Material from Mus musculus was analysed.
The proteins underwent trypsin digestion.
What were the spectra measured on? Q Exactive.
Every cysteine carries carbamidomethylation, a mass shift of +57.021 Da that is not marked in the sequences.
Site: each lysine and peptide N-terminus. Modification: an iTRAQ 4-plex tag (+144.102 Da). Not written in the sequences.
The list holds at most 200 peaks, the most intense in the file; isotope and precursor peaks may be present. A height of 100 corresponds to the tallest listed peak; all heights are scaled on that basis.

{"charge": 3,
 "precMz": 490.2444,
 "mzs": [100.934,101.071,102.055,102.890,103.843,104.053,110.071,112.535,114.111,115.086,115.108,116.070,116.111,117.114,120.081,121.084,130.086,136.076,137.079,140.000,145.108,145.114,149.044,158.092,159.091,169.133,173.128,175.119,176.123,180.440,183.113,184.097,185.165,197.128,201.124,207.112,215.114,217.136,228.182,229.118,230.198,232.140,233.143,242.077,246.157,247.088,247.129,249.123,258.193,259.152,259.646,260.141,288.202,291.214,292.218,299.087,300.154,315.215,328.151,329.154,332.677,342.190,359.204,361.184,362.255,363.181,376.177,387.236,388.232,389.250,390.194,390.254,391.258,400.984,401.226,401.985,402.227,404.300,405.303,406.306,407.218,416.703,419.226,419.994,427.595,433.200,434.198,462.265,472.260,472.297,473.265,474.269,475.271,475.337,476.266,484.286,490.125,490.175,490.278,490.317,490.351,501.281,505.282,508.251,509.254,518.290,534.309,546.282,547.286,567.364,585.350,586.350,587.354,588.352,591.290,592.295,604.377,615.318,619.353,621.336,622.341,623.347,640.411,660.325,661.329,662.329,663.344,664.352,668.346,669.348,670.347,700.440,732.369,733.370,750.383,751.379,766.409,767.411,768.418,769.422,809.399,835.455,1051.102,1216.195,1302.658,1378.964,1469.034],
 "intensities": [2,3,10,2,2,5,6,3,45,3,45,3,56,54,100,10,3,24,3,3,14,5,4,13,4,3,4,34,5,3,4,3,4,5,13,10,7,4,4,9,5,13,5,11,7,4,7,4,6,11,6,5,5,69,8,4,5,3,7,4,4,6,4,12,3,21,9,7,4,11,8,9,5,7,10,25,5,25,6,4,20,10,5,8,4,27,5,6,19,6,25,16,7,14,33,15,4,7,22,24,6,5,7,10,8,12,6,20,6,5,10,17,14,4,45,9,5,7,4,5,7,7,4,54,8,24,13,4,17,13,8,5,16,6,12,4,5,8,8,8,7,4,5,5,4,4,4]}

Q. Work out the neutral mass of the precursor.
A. In daltons, 1467.711, from (m/z − 1.00728) × 3.

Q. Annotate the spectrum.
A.
120.081,imm. F
116.111,tag reporter
117.114,tag reporter
660.325,b5
591.290,y5
114.111,tag reporter
115.108,tag reporter
175.119,y1
476.266,y4
433.200,b3
662.329,y6
363.181,y3
546.282,b4
145.108,cleaved tag
232.140,y2
158.092,y1-NH3
518.290,a4
121.084,imm. F M+1
592.295,y5 M+1
376.177,b2
661.329,b5 M+1
809.399,y7
215.114,y2-NH3
547.286,b4 M+1
233.143,y2 M+1
176.123,y1 M+1
300.154,int(ADL)
104.053,imm. M

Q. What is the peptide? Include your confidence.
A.
#1 ACGLNFADLMGR | almost certain, 99%

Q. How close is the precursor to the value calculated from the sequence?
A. The error is +2.0 ppm relative to the theoretical m/z of 490.2434.

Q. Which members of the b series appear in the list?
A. b2, b3, b4 and b5.

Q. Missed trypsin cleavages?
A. No site was missed.

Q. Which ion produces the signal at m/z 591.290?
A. The annotation at m/z 591.290 is y5, which stands for the last 5 residues (DLMGR), charge 1+.